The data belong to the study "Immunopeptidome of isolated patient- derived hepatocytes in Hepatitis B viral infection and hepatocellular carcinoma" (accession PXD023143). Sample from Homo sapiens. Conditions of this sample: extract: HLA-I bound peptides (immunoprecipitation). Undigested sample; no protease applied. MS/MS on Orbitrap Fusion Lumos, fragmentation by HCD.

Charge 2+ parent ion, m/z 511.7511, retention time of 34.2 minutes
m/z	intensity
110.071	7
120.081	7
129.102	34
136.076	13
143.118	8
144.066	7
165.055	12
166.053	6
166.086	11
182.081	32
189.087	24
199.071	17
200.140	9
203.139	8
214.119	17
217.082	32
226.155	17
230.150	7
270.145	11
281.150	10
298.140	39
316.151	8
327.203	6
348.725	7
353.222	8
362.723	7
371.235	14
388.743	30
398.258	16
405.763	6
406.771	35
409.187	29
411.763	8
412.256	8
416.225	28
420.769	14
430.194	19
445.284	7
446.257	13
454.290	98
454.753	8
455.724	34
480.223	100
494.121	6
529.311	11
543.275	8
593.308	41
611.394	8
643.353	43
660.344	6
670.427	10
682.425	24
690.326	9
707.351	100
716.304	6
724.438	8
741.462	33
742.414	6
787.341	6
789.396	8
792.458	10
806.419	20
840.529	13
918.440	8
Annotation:
* 166.053 = y1
* 189.087 = a2
* 199.071 = b2-H2O
* 217.082 = b2
* 298.140 = b3-H2O
* 316.151 = b3
* 327.203 = int. VNI
* 409.187 = y3
* 416.225 = y4-CH4SO
* 430.194 = b4
* 480.223 = y4
* 529.311 = y5-CH4SO
* 543.275 = b5
* 593.308 = y5
* 643.353 = y6-CH4SO
* 690.326 = y6-NH3
* 707.351 = y6
* 789.396 = y7-NH3
* 806.419 = y7
Match: DTVNIASRM[Oxidation] 0.99
Share of listed intensity explained: 45% | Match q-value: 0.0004 | Taxon: Homo sapiens | Precursor neutral mass: 1021.488 Da